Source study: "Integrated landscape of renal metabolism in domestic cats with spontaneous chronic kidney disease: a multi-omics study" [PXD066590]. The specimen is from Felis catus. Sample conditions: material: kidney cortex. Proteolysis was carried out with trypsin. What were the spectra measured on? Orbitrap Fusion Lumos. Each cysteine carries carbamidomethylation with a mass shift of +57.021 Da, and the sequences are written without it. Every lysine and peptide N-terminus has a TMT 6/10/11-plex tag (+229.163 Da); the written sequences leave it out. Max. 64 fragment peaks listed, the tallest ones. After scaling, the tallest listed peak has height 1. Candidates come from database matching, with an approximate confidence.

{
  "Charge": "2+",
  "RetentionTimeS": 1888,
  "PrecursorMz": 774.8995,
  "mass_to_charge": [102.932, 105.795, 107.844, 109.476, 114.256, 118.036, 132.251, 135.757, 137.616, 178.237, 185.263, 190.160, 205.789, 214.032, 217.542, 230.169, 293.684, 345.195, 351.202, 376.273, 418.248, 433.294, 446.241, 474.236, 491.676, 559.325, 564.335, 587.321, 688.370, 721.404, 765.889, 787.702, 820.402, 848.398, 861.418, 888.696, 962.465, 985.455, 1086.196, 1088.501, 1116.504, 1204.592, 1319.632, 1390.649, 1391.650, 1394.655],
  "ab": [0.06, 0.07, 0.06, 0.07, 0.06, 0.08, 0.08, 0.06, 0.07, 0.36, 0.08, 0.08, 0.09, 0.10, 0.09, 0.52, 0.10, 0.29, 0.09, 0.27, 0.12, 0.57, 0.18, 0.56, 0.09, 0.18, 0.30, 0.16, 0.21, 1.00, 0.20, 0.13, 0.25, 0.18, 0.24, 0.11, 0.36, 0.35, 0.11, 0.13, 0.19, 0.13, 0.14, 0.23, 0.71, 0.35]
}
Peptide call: DEITCHMGK [99%]
Modifications: only the fixed ones
Theoretical neutral mass: 1547.7842 Da
Precursor error: +0.2 ppm
Matched intensity: 54%
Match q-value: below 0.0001
Precursor neutral mass: 1547.784 Da
Assignments:
mz,ion
230.169,tag ion
345.195,b1
351.202,y4++
376.273,y1
433.294,y2
446.241,a2
474.236,b2
559.325,a3
564.335,y3
587.321,b3
688.370,b4
765.889,precursor-H2O++
820.402,a5
848.398,b5
861.418,y5
962.465,y6
985.455,b6
1088.501,a7
1116.504,b7
1204.592,y8